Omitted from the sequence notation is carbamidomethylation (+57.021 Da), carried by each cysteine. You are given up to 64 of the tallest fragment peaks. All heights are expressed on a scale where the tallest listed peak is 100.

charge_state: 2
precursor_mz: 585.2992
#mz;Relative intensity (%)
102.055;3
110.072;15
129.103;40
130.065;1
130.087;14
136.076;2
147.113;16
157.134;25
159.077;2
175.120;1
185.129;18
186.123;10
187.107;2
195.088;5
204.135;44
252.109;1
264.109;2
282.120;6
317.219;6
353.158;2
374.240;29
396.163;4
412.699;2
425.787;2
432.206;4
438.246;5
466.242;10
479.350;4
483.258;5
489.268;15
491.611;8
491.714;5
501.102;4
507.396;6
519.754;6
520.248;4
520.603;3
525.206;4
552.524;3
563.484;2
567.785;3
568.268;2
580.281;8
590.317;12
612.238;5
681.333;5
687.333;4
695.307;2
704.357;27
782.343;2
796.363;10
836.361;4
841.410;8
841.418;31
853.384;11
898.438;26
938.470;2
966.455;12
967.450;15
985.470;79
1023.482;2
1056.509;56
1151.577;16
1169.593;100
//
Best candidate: LASGHNTN[Deamidated]GLGK - 99%
Modified residues: deamidation on N8 | Elemental formula: C48H80N16O18 | Theoretical neutral mass: 1168.5837 Da | Mass error: +0.2 ppm | Matched intensity: 84% | Backbone bonds with an ion: 11 of 11 | Measured neutral mass: 1168.584 Da
Fragment matches: 1169.593 prec+, 985.470 y10+, 1056.509 y11+, 204.135 y2+, 129.103 y1-H2O+, 841.418 y8+, 374.240 y4+, 704.357 y7+, 898.438 y9+, 157.134 a2+, 185.129 b2+, 147.113 y1+, 110.072 immonium H, 489.268 y5+, 130.087 y1-NH3+, 590.317 y6+, 853.384 b9+, 466.242 b5+, 796.363 b8+, 186.123 y2-H2O+, 580.281 b6+, 317.219 y3+, 282.120 internal SGH, 519.754 y11-H2O++, 438.246 a5+, 195.088 internal GH, 681.333 b7+, 687.333 y7-NH3+, 396.163 internal SGHN, 520.248 y11-NH3++, 836.361 b9-NH3+, 187.107 y2-NH3+, 353.158 internal HNT, 1023.482 b11+, 159.077 internal AS, 412.699 y8-NH3++, 264.109 internal SGH-H2O, 252.109 internal HN

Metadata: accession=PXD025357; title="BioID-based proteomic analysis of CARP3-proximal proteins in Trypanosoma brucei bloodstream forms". Sample species: Trypanosoma brucei. Sample details: material: cells; time: bloodstream form. enzyme=trypsin. Spectra were acquired on Q Exactive. Fragments with a clear isotope pattern were recalculated as singly charged ions.